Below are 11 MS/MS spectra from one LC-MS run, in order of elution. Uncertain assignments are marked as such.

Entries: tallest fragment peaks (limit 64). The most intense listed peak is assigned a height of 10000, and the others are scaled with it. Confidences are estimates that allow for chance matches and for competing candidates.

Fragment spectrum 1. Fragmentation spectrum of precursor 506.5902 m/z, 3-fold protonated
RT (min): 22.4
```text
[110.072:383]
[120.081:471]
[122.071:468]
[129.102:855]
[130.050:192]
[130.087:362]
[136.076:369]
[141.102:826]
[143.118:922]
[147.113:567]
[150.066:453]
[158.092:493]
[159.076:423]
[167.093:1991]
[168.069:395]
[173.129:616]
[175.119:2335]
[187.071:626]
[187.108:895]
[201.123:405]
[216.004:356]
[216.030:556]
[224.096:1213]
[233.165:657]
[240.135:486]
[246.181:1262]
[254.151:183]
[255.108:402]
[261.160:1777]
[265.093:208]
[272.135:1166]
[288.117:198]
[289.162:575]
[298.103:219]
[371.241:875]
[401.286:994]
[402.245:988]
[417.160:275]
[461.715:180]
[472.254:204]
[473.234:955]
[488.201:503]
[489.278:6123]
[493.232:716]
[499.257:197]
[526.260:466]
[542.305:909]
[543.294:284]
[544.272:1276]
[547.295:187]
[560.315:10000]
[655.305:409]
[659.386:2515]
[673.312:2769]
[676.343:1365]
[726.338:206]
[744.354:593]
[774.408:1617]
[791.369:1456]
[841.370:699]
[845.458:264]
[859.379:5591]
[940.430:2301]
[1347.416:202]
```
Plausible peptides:
* (cam)-KATDAEADVASLNR [65%]
Observed mass: 1516.749 Da
Fragment matches: 120.081 (b2-H2O²⁺); 158.092 (y1-NH3); 159.076 (internal AS); 173.129 (internal SL-CO); 175.119 (y1); 187.071 (internal DA); 201.123 (internal SL); 240.135 (b2-NH3); 272.135 (y2-NH3); 288.117 (internal ATD); 289.162 (y2); 402.245 (y3); 417.160 (internal TDAE); 472.254 (y4-NH3); 473.234 (b4); 489.278 (y4); 526.260 (b5-H2O); 542.305 (y5-H2O); 543.294 (y5-NH3); 544.272 (b5); 560.315 (y5); 655.305 (b6-H2O); 659.386 (y6); 673.312 (b6); 726.338 (b7-H2O); 744.354 (b7); 774.408 (y7); 841.370 (b8-H2O); 859.379 (b8); 940.430 (b9-H2O)

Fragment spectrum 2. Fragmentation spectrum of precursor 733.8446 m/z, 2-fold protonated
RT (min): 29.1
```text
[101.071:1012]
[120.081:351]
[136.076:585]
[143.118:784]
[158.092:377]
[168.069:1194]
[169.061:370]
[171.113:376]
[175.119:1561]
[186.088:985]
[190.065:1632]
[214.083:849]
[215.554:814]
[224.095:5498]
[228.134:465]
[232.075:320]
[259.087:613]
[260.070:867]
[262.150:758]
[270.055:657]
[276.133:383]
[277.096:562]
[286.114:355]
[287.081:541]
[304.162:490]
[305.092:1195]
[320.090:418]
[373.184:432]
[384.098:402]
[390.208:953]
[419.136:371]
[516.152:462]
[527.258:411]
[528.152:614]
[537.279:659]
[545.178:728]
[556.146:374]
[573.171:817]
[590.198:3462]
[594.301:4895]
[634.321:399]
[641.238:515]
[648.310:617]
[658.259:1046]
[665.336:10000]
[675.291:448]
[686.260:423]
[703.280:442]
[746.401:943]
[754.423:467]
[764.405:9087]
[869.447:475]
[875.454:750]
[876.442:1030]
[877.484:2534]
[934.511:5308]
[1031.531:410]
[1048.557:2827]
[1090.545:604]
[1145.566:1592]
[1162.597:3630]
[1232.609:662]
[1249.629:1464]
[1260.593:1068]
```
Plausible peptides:
* (cam)-C(cam)SNNGLVAGFQSR [90%]
PTMs: carbamidomethylation on the N-terminus and carbamidomethylation on C1; From protein: Dermatopontin (Dpt, Q9QZZ6); Protein's organism: Mus musculus; Observed mass: 1465.675 Da; Residues the ladder does not order: none
Fragment matches: 101.071 (immonium Q); 120.081 (immonium F); 143.118 (internal GL-CO); 158.092 (y1-NH3); 171.113 (internal GL); 175.119 (y1); 190.065 (a1); 228.134 (internal VAG); 262.150 (y2); 276.133 (internal FQ); 277.096 (a2); 286.114 (internal NNG); 287.081 (b2-H2O); 305.092 (b2); 373.184 (y3-NH3); 390.208 (y3); 419.136 (b3); 516.152 (b4-NH3); 537.279 (y4); 573.171 (b5-NH3); 590.198 (b5); 594.301 (y5); 648.310 (y6-NH3); 665.336 (y6); 675.291 (a6); 686.260 (b6-NH3); 703.280 (b6); 746.401 (y7-H2O); 764.405 (y7); 877.484 (y8); 934.511 (y9); 1031.531 (y10-NH3); 1048.557 (y10); 1145.566 (y11-NH3); 1162.597 (y11); 1232.609 (y12-NH3); 1249.629 (y12)

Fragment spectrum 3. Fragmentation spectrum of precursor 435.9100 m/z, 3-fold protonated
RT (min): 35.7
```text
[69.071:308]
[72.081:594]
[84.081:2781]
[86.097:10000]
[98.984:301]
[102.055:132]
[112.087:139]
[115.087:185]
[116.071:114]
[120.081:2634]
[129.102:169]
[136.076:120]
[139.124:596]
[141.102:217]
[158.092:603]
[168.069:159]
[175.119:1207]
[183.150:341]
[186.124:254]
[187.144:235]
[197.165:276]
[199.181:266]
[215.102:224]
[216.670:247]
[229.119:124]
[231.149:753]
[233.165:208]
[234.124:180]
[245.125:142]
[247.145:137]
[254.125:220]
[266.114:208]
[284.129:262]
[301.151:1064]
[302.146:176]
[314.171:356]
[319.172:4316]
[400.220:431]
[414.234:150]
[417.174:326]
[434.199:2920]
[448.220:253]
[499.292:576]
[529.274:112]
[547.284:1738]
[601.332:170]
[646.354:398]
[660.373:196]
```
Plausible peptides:
* (cam)-KDVVFLIDGSR [85%]
PTMs: carbamidomethylation on the N-terminus; From protein: Collagen alpha-3(VI) chain (Col6a3, E9PWQ3); Protein's organism: Mus musculus; Observed mass: 1304.708 Da; Residues the ladder does not order: G9-S10
Fragment matches: 72.081 (immonium V); 84.081 (immonium K-NH3); 86.097 (immonium L/I); 112.087 (immonium R-NH3); 120.081 (immonium F); 158.092 (y1-NH3); 175.119 (y1); 186.124 (b1); 215.102 (internal DV); 229.119 (internal ID); 245.125 (y2-NH3); 247.145 (internal VF); 301.151 (b2); 302.146 (y3-NH3); 314.171 (internal DVV); 319.172 (y3); 400.220 (b3); 417.174 (y4-NH3); 434.199 (y4); 499.292 (b4); 529.274 (y5-H2O); 547.284 (y5); 646.354 (b5); 660.373 (y6)

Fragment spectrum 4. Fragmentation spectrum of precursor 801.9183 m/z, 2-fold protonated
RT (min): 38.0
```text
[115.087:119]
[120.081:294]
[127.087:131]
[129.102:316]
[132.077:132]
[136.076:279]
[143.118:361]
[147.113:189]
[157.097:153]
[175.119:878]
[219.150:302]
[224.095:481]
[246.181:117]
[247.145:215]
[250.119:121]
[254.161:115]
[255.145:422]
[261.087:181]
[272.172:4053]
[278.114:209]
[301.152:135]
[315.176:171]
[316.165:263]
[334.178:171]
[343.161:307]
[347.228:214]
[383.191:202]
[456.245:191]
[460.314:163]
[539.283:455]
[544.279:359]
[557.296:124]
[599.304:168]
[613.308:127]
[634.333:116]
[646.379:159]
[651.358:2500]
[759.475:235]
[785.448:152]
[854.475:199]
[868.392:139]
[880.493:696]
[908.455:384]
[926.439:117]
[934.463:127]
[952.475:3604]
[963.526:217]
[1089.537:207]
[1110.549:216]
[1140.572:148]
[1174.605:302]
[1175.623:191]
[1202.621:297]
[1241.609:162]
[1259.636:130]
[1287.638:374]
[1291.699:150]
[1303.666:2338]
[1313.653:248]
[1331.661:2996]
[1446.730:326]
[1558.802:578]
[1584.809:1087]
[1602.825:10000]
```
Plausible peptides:
* VFSVAITPDHLEPR and a sodium ion in place of a proton (+21.982 Da), position not fixed by the fragments [90%]
From protein: Collagen alpha-1(VI) chain (Col6a1, Q04857); Protein's organism: Mus musculus; Observed mass: 1601.822 Da
Fragment matches: 120.081 (immonium F); 175.119 (y1); 219.150 (a2); 247.145 (b2); 254.161 (y2-H2O); 255.145 (y2-NH3); 272.172 (y2); 316.165 (b3-H2O); 334.178 (b3); 634.333 (y5-NH3); 651.358 (y5); 868.392 (y7-NH3); 934.463 (b9-H2O); 952.475 (b9); 1089.537 (b10); 1202.621 (b11); 1303.666 (a12); 1313.653 (b12-H2O); 1331.661 (b12); 1602.825 (precursor)

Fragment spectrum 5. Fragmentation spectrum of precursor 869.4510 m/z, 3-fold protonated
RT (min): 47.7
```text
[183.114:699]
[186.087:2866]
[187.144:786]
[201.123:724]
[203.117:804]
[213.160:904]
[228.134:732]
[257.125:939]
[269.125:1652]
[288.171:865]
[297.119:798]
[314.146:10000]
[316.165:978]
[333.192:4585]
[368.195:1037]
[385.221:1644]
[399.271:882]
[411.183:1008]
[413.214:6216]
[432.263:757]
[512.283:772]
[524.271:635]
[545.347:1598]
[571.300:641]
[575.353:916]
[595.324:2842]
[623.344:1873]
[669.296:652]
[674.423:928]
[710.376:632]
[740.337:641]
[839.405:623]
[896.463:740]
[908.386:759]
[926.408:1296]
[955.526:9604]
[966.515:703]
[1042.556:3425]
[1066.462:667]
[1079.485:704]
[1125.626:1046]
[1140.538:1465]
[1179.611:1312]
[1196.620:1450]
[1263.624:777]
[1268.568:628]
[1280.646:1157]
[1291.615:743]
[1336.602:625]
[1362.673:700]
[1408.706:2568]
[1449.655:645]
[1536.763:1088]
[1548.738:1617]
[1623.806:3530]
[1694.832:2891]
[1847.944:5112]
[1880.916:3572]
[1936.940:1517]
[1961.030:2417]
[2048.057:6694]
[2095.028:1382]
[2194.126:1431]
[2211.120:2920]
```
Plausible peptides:
* (cam)-AGQVVTIWASGAGATHSPPTDLVWK [65%]
Observed mass: 2605.331 Da
Fragment matches: 183.114 (internal VT-H2O); 186.087 (b2); 201.123 (internal VT); 213.160 (internal LV); 228.134 (internal QV); 257.125 (internal GAGA); 297.119 (b3-NH3); 314.146 (b3); 316.165 (y2-NH3); 333.192 (y2); 385.221 (a4); 413.214 (b4); 432.263 (y3); 512.283 (b5); 524.271 (internal PPTDL); 545.347 (y4); 595.324 (b6-H2O); 623.344 (internal PPTDLV); 839.405 (y17-NH3²⁺); 955.526 (y8); 966.515 (b9-NH3); 1042.556 (y9); 1179.611 (y10); 1263.624 (y11-NH3); 1280.646 (y11); 1408.706 (y13); 1536.763 (y15); 1623.806 (y16); 1694.832 (y17); 1880.916 (y18); 2095.028 (y20); 2194.126 (y21)

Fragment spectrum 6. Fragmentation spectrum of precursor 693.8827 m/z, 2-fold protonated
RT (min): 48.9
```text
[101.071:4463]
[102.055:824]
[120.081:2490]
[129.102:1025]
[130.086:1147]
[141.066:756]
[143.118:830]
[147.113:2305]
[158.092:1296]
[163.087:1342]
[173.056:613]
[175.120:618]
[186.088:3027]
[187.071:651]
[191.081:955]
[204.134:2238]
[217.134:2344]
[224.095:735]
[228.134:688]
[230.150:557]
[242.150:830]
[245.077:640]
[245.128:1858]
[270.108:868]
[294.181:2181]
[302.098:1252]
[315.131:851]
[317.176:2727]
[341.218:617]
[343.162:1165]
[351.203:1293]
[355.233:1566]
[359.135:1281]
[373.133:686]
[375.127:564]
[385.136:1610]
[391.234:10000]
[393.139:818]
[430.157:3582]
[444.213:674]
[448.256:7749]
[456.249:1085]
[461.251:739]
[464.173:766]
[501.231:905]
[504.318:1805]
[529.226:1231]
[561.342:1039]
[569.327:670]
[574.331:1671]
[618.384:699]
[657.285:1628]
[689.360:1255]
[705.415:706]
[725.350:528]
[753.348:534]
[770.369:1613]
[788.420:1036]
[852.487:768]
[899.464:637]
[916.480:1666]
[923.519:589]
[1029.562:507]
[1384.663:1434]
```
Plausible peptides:
* (cam)-AGEDVQLLIPFK [75%]
Observed mass: 1385.751 Da
Fragment matches: 101.071 (a1); 102.055 (immonium E); 120.081 (immonium F); 129.102 (y1-H2O); 130.086 (y1-NH3); 147.113 (y1); 158.092 (a2); 186.088 (b2); 187.071 (internal GE); 217.134 (internal PF-CO); 228.134 (internal VQ); 242.150 (internal QL); 245.077 (internal ED); 245.128 (internal PF); 294.181 (y2); 302.098 (internal GED); 315.131 (b3); 341.218 (internal VQL); 343.162 (internal DVQ); 355.233 (internal QLL); 391.234 (y3); 430.157 (b4); 456.249 (internal DVQL); 501.231 (a5); 504.318 (y4); 529.226 (b5); 657.285 (b6); 753.348 (b7-NH3); 770.369 (b7)

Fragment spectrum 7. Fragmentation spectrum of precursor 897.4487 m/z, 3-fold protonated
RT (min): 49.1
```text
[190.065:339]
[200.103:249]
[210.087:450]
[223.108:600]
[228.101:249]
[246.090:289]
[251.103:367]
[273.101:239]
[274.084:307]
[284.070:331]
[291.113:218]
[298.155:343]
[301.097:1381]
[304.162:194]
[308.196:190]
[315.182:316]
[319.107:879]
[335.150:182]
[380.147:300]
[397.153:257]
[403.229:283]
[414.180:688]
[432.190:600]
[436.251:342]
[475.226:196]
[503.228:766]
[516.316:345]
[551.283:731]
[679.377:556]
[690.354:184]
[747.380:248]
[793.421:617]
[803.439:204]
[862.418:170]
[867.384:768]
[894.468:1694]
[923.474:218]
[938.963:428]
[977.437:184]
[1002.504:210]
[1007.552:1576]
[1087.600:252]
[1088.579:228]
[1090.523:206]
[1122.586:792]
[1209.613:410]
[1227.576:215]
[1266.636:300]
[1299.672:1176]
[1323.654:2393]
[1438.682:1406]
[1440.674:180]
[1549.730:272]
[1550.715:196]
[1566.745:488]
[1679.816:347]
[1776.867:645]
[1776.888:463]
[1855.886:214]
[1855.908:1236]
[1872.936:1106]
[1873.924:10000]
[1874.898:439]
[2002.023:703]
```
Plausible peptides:
* (cam)-C(cam)TLAWKPPLQDGGSDITNYIVER [75%]
Observed mass: 2689.324 Da
Fragment matches: 190.065 (a1); 291.113 (a2); 301.097 (b2-H2O); 304.162 (y2); 308.196 (internal PPL); 315.182 (internal WK); 319.107 (b2); 403.229 (y3); 414.180 (b3-H2O); 432.190 (b3); 503.228 (b4); 516.316 (y4); 551.283 (internal PPLQD); 679.377 (y5); 793.421 (y6); 894.468 (y7); 1007.552 (y8); 1122.586 (y9); 1209.613 (y10); 1266.636 (y11); 1323.654 (y12); 1438.682 (y13); 1566.745 (y14); 1679.816 (y15); 1776.867 (y16); 1855.908 (y17-H2O); 1873.924 (y17); 2002.023 (y18)

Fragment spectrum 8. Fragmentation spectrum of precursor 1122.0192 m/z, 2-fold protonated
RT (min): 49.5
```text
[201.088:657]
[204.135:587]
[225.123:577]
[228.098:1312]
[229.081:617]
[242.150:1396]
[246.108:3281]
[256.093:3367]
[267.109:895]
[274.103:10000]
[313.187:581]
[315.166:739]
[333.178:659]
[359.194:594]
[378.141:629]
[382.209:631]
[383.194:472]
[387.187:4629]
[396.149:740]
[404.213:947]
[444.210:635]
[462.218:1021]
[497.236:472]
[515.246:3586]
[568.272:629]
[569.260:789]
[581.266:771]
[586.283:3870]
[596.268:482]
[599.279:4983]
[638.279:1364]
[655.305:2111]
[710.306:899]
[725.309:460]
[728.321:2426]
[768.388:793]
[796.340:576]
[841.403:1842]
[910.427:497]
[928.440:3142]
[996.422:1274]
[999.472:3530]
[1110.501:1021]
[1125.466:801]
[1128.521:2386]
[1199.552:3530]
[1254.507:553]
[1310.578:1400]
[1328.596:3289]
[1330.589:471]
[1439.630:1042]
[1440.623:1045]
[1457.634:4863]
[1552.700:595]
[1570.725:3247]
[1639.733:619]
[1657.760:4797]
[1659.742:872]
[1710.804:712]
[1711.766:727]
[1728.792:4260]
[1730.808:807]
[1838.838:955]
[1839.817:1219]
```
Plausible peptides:
* (cam)-SELQASLEEAEASLEHEEGK [75%]
Observed mass: 2242.024 Da
Fragment matches: 201.088 (internal EA); 204.135 (y2); 242.150 (internal LQ); 246.108 (a2); 256.093 (b2-H2O); 267.109 (internal EH); 274.103 (b2); 313.187 (internal LQA); 315.166 (y3-H2O); 333.178 (y3); 359.194 (a3); 378.141 (internal EHE-H2O); 387.187 (b3); 396.149 (internal EHE); 444.210 (y4-H2O); 462.218 (y4); 497.236 (b4-H2O); 515.246 (b4); 568.272 (b5-H2O); 569.260 (b5-NH3); 581.266 (y5-H2O); 586.283 (b5); 599.279 (y5); 655.305 (b6-H2O); 710.306 (y6-H2O); 728.321 (y6); 768.388 (b7-H2O); 841.403 (y7); 910.427 (y8-H2O); 928.440 (y8); 999.472 (y9); 1110.501 (y10-H2O); 1128.521 (y10); 1199.552 (y11); 1310.578 (y12-H2O); 1328.596 (y12); 1439.630 (y13-H2O); 1440.623 (y13-NH3); 1457.634 (y13); 1552.700 (y14-H2O); 1570.725 (y14); 1639.733 (y15-H2O); 1657.760 (y15); 1711.766 (y16-NH3); 1728.792 (y16); 1838.838 (y17-H2O); 1839.817 (y17-NH3)

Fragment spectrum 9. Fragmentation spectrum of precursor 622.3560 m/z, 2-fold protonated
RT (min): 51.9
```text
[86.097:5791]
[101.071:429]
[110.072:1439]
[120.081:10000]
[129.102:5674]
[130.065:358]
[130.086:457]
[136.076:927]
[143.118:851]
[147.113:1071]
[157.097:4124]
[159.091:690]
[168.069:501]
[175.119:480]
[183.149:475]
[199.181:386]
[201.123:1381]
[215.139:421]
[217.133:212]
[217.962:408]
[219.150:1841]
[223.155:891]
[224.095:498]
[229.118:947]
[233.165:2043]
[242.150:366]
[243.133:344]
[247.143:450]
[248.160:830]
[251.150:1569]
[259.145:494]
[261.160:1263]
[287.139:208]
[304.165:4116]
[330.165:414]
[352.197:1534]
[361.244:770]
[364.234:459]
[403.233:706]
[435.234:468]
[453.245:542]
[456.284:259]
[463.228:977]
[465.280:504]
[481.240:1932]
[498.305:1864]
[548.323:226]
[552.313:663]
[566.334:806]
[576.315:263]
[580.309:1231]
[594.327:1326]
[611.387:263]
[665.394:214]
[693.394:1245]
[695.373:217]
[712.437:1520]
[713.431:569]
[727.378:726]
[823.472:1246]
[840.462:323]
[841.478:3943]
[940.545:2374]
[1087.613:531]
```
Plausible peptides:
* (carb)-LFVETLHITK [85%]
PTMs: carbamylation on the N-terminus; From protein: Titin (Ttn, A2ASS6); Protein's organism: Mus musculus; Observed mass: 1242.697 Da; Residues the ladder does not order: none
Fragment matches: 86.097 (immonium L/I); 110.072 (immonium H); 120.081 (immonium F); 129.102 (a1); 130.086 (y1-NH3); 147.113 (y1); 157.097 (b1); 201.123 (internal VE-CO); 215.139 (internal TL); 219.150 (internal FV-CO); 223.155 (internal LH-CO); 229.118 (internal VE); 247.143 (internal FV); 248.160 (y2); 251.150 (internal LH); 304.165 (b2); 330.165 (internal VET); 352.197 (internal TLH); 361.244 (y3); 364.234 (internal LHI); 403.233 (b3); 465.280 (internal TLHI); 481.240 (internal ETLH); 498.305 (y4); 611.387 (y5); 712.437 (y6); 823.472 (y7-H2O); 841.478 (y7); 940.545 (y8); 1087.613 (y9)

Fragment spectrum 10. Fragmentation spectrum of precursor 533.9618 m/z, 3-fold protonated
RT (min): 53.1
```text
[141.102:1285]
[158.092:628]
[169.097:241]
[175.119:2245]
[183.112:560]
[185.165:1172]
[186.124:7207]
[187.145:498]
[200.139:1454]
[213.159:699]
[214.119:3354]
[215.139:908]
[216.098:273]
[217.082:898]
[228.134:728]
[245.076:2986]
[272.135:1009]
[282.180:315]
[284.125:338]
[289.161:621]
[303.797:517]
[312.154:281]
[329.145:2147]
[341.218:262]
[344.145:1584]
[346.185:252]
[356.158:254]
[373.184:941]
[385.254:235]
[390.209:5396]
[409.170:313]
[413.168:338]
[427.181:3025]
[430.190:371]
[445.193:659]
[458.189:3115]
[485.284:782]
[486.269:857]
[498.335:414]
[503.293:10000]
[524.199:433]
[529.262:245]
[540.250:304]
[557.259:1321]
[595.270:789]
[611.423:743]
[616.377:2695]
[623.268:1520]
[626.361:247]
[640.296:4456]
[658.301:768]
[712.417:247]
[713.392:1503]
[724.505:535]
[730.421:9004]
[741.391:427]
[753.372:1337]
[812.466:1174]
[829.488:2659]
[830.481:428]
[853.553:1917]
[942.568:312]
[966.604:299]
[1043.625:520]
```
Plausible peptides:
* (cam)-GVDEVTIVNILTNR [75%]
Observed mass: 1598.864 Da
Fragment matches: 158.092 (y1-NH3); 175.119 (y1); 185.165 (internal IV-CO); 186.124 (a2); 187.145 (internal TI-CO); 200.139 (internal NI-CO); 213.159 (internal IV); 214.119 (b2); 215.139 (internal TI); 216.098 (internal TN); 217.082 (internal DE-CO); 228.134 (internal NI); 245.076 (internal DE); 272.135 (y2-NH3); 289.161 (y2); 329.145 (b3); 341.218 (internal NIL); 344.145 (internal VDE); 373.184 (y3-NH3); 390.209 (y3); 430.190 (a4); 445.193 (internal DEVT); 458.189 (b4); 485.284 (y4-H2O); 486.269 (y4-NH3); 503.293 (y4); 529.262 (a5); 557.259 (b5); 616.377 (y5); 640.296 (b6-H2O); 658.301 (b6); 713.392 (y6-NH3); 730.421 (y6); 753.372 (b7-H2O); 812.466 (y7-NH3); 829.488 (y7); 942.568 (y8); 1043.625 (y9)

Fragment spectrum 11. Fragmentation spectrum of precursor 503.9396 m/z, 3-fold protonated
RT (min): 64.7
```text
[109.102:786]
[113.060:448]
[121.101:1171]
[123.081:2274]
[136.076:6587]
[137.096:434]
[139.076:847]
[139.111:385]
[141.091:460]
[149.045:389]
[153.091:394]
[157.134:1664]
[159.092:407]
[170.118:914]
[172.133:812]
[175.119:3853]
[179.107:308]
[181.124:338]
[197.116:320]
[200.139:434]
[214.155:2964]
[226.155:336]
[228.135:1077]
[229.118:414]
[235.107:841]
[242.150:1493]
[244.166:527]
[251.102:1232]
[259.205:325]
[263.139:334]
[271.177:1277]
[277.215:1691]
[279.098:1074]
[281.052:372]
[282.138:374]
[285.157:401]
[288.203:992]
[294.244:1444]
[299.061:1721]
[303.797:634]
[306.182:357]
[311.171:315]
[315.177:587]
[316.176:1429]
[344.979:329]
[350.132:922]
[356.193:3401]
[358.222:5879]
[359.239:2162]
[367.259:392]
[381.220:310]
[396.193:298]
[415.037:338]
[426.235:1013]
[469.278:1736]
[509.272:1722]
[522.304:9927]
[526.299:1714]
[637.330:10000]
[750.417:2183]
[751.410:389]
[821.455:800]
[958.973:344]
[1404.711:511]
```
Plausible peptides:
* (cam)-ALNLGYALDYALR [75%]
Observed mass: 1508.797 Da
Fragment matches: 136.076 (immonium Y); 175.119 (y1); 200.139 (internal LN-CO); 214.155 (a2); 228.135 (internal LN); 229.118 (internal LD); 235.107 (internal YA); 242.150 (b2); 251.102 (internal DY-CO); 271.177 (y2-NH3); 279.098 (internal DY); 285.157 (internal NLG); 288.203 (y2); 356.193 (b3); 359.239 (y3); 469.278 (b4); 509.272 (b5-NH3); 522.304 (y4); 526.299 (b5); 637.330 (y5); 750.417 (y6); 821.455 (y7)

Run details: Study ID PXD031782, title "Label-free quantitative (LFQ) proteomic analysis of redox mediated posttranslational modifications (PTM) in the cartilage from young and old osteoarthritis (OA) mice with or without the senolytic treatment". The origin of the sample is Mus musculus. The study asks whether intra-articular senolytic treatment (UBX0101, a p53/MDM2 interaction inhibitor) changes oxidative post-translational modifications (advanced glycation and lipoxidation end products) and protein abundance in knee joint cartilage of young and aged mice with surgically induced osteoarthritis. Young (10 week) and aged (19 month) male mice received anterior cruciate ligament transection and then vehicle or UBX0101 injections, and cartilage proteins were analysed by label-free proteomics. Digestion was done with trypsin. Mass spectrometer: Q Exactive HF.